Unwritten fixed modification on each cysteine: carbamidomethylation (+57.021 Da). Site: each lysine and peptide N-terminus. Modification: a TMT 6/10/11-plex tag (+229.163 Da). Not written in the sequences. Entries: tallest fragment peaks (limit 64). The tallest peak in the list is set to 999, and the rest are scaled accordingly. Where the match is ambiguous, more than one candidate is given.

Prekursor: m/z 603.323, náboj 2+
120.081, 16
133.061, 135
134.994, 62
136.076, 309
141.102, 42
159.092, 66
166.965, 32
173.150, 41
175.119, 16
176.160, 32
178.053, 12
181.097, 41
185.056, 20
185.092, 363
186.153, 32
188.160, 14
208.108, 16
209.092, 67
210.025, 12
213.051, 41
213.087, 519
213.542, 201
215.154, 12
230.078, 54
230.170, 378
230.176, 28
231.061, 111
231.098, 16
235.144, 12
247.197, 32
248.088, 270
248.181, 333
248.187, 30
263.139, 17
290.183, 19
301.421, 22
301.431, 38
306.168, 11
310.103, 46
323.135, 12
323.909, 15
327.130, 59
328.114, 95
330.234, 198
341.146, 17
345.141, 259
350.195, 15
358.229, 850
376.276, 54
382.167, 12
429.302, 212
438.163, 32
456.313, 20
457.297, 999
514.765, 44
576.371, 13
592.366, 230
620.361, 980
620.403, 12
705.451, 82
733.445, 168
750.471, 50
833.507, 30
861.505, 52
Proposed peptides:
1) QVYIQPDN (confidence 0.99)
Modifications: only the fixed ones | Monoisotopic mass: 1204.6291 Da | Bond coverage: 7 of 7 | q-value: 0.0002 | Protein's organism: Mus musculus | Order not shown by the fragments: none
Ion assignments: b2+ 457.297, b3+ 620.361, b1+ 358.229, int(PD) 213.087, tag ion 230.170, int(PD-CO) 185.092, Imm-Y 136.076, y2+ 248.088, y3+ 345.141, a3+ 592.366, a2+ 429.302, a1+ 330.234, b4+ 733.445, y1+ 133.061, y2-NH3+ 231.061, y3-NH3+ 328.114, a4+ 705.451, y3-H2O+ 327.130, y2-H2O+ 230.078, b5+ 861.505, a5+ 833.507, int(VY) 263.139, int(QPD) 341.146, int(VY-CO) 235.144

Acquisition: Sample: Mus musculus. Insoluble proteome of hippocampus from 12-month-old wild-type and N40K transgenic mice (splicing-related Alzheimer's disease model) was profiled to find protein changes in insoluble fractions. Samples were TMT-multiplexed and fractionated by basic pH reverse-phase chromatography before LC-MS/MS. The sample: run type: fraction series; material: hippocampus; time: 12 months of age; extract: RIPA-insoluble fraction (8 M urea, 2% SDS); tmt mix: wild type and N40K transgenic; fraction: 35. The digest was prepared with trypsin. For these measurements the instrument was Q Exactive HF and fragmentation was done by HCD.